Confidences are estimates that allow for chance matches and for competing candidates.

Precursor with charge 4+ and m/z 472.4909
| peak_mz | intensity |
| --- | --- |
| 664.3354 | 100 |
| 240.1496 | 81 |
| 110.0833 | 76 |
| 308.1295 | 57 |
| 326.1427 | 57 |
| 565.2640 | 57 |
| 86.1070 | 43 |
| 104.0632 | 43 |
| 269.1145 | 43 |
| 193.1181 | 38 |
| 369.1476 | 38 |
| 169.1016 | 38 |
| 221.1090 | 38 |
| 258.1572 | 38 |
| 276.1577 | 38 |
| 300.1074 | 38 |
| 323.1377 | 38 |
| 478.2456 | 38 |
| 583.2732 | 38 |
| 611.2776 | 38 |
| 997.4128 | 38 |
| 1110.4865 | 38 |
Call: HMGWVEAADLIVSAMEK
Assignment confidence: probable, 90%
Other candidates: none in contention
Modified residues: none | Calculated mass: 1885.9066 Da | Share of listed intensity explained: 29% | Backbone bonds with an ion: 6 of 16 | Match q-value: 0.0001 | Taxon: Helicobacter pylori | Measured neutral mass: 1885.934 Da | Residues whose order the peaks leave open: H1-V5, E6-D9, S13-M15, E16-K17
Matched peaks: 664.3354 y6, 565.2640 y5, 276.1577 y2, 611.2776 b5, 997.4128 b9, 1110.4865 b10

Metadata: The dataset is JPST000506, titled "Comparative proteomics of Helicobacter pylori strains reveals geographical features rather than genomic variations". Recorded for this sample: organism: Helicobacter pylori. Digest: trypsin.